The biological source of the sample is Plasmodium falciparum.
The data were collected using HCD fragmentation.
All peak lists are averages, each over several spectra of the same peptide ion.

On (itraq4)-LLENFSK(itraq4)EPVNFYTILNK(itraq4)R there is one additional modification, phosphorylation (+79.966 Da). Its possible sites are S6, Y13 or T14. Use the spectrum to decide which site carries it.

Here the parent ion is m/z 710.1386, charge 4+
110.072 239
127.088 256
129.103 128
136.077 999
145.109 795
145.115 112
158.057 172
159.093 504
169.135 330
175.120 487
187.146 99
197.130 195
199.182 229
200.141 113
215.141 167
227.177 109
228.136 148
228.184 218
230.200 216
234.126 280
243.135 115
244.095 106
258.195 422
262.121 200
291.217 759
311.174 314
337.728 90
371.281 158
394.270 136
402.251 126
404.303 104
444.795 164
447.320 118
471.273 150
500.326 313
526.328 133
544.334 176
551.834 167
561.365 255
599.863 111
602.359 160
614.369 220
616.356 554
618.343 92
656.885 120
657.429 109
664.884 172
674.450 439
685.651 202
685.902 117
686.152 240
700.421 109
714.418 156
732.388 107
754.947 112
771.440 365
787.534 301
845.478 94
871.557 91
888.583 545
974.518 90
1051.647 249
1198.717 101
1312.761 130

With the modification on S6 there is a fit to y7 2+ at 526.328, y7 at 1051.647 and y9 at 1312.761; with it on Y13 there is not. The signal assigned to y6 2+ at 444.795, y6 at 888.583 and y7 at 1051.647 is compatible with S6 and not with T14. (itraq4)-LLENFS(ph)K(itraq4)EPVNFYTILNK(itraq4)R, with S6 as the site.

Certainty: 0.99
Interpreted peaks: 136.08 (immonium Y) | 145.11 (intact tag) | 169.14 (int PV-CO) | 175.12 (y1) | 187.15 (int TI-CO) | 197.13 (int PV) | 199.18 (int IL-CO) | 200.14 (int LN-CO) | 215.14 (int TI) | 227.18 (int IL) | 228.14 (int LN) | 230.20 (a1) | 234.13 (int NF-CO) | 243.14 (int LE) | 244.10 (int EN) | 258.20 (b1) | 262.12 (int NF) | 311.17 (int PVN) | 337.73 (y4 2+) | 371.28 (b2) | 394.27 (y5 2+) | 402.25 (int K(itraq4)E) | 444.80 (y6 2+) | 447.32 (y2) | 500.33 (b3) | 526.33 (y7 2+) | 544.33 (y3-NH3) | 551.83 (b7-H3PO4 2+) | 561.37 (y3) | 599.86 (y8 2+) | 614.37 (b4) | 616.36 (b8-H3PO4 2+) | 656.89 (y9 2+) | 664.88 (b9-H3PO4 2+) | 674.45 (y4) | 685.65 (p-H3PO4 4+) | 685.90 (p-H3PO4 4+ isotope) | 686.15 (p-H3PO4 4+ 2nd isotope) | 714.42 (b10-H3PO4 2+) | 754.95 (y11 2+) | 771.44 (b11-H3PO4 2+) | 787.53 (y5) | 871.56 (y6-NH3) | 888.58 (y6) | 1051.65 (y7) | 1198.72 (y8) | 1312.76 (y9)